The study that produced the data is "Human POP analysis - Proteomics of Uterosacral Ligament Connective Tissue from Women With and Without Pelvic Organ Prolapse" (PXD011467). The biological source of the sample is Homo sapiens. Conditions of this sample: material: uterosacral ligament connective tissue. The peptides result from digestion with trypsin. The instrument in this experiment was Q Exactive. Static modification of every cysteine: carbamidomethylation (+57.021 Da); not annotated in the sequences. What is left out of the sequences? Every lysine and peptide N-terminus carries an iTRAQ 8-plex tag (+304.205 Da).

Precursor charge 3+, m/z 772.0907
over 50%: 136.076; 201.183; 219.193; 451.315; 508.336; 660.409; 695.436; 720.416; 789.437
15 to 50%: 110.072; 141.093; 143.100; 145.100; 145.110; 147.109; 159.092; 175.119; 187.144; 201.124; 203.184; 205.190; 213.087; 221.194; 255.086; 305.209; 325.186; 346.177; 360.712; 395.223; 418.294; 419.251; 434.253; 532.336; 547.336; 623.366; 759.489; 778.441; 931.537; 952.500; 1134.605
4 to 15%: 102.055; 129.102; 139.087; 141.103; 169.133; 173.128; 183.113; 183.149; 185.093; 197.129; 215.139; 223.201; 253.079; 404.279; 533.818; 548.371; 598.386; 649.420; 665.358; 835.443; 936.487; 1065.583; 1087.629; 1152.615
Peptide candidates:
1. NIQEYLSILTDPDGK (confidence 0.99)
Mods: only the fixed ones
Chemical formula: C89[13C]14H168N24[15N]2O33
Bond coverage: 12 of 14
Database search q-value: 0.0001
Species: Homo sapiens
Precursor neutral mass: 2313.250 Da
Marked peaks: 451.315 = y1, 508.336 = y2, 623.366 = y3, 720.416 = y4, 360.712 = y4++, 835.443 = y5, 936.487 = y6, 419.251 = b1, 532.336 = b2, 789.437 = b4, 952.500 = b5, 1065.583 = b6, 1152.615 = b7, 1134.605 = b7-H2O, 173.128 = internal LS-CO, 183.113 = internal LS-H2O, 185.093 = internal DP-CO, 187.144 = internal LT-CO, 197.129 = internal LT-H2O, 201.124 = internal LS, 213.087 = internal DP, 215.139 = internal LT, 102.055 = imm(E), 136.076 = imm(Y), 305.209 = cleaved tag